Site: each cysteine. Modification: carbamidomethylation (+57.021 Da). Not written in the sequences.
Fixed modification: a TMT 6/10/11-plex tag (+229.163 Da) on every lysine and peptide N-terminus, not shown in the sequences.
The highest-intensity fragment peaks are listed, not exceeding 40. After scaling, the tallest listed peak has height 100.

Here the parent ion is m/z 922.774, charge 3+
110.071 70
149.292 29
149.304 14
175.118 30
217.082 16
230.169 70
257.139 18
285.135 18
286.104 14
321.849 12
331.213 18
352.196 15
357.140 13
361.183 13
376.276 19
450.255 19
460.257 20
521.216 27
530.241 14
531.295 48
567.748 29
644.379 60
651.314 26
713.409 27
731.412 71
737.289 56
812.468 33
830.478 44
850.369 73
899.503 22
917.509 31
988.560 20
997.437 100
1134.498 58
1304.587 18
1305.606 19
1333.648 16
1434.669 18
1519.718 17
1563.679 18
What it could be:
1. TEALSVSASEEEGLHFLSECGER | 0.99
Mods: only the fixed ones | Protein match: Zinc finger protein 644 (Zfp644, E9QA22) | Residues: 1130-1152 | Species: Mus musculus
Peak assignments: 997.437 -> y8 | 850.369 -> y7 | 731.412 -> b5 | 110.071 -> imm H | 230.169 -> cleaved tag | 644.379 -> b4 | 1134.498 -> y9 | 737.289 -> y6 | 531.295 -> b3 | 830.478 -> b6 | 812.468 -> b6-H2O | 917.509 -> b7 | 175.118 -> y1 | 567.748 -> y9^2 | 521.216 -> y4 | 713.409 -> b5-H2O | 899.503 -> b7-H2O | 460.257 -> b2 | 988.560 -> b8 | 257.139 -> HF-CO internal | 331.213 -> b1 | 1304.587 -> y11 | 285.135 -> HF internal | 1519.718 -> b13 | 217.082 -> SE internal | 1333.648 -> b11 | 361.183 -> y3

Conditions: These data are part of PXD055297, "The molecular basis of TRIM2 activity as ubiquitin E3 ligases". The study's record names Homo sapiens and Mus musculus. Conditions of this sample: method: TMT isobaric labelling, high pH reversed-phase fractionation, nanoLC-MS/MS DDA; fraction: fraction 7. The proteins had been digested by trypsin. Method used for fragmentation: HCD.